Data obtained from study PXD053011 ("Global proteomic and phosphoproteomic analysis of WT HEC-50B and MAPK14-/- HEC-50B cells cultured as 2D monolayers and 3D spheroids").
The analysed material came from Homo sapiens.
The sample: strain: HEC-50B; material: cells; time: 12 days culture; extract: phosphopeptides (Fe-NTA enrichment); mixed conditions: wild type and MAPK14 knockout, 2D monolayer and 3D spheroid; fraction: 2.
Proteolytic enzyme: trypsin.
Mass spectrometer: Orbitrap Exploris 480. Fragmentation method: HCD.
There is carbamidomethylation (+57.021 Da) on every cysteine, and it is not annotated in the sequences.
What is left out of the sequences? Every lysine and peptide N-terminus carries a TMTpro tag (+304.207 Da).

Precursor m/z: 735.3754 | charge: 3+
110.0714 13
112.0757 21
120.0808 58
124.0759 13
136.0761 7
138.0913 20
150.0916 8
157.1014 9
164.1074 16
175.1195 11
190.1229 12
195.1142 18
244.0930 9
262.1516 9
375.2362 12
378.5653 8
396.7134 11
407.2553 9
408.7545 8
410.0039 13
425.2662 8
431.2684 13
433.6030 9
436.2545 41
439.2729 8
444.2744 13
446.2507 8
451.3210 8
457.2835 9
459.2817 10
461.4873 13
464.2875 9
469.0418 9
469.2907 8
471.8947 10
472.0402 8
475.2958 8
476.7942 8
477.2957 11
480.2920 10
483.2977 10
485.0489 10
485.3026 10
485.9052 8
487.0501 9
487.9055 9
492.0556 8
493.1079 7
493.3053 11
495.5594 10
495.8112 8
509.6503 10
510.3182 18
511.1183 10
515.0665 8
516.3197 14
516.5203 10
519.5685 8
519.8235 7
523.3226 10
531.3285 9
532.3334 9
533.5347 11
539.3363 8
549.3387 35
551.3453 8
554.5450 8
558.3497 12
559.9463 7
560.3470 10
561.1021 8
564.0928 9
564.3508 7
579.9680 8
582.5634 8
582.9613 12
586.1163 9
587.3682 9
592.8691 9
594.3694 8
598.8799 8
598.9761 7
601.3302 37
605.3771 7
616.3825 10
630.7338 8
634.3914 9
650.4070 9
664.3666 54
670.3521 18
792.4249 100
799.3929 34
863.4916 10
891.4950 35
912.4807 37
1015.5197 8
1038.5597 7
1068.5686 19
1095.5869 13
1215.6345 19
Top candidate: MIDQVFGVLES(+79.97)PELSR (confidence 0.90)
Mods: phosphorylation on S11
Theoretical neutral mass: 2203.0921 Da
Error: +5.6 ppm
Backbone bonds with an ion: 11 of 15
From protein: Centrosomal protein of 170 kDa protein B (CEP170B, Q9Y4F5)
Position in protein: 587-602
Taxon: Homo sapiens
Precursor neutral mass: 2203.104 Da
Residues the ladder does not order: V8-S11, P12-E13
Peaks accounted for: 120.0808 -> Imm-F; 175.1195 -> y1; 244.0930 -> internal-DQ; 262.1516 -> y2; 375.2362 -> y3; 436.2545 -> b1; 531.3285 -> b2-H2O; 549.3387 -> b2; 601.3302 -> y5; 664.3666 -> b3; 670.3521 -> y6-H3PO4; 792.4249 -> b4; 799.3929 -> y7-H3PO4; 891.4950 -> b5; 912.4807 -> y8-H3PO4; 1038.5597 -> b6; 1068.5686 -> y10-H3PO4; 1095.5869 -> b7; 1215.6345 -> y11-H3PO4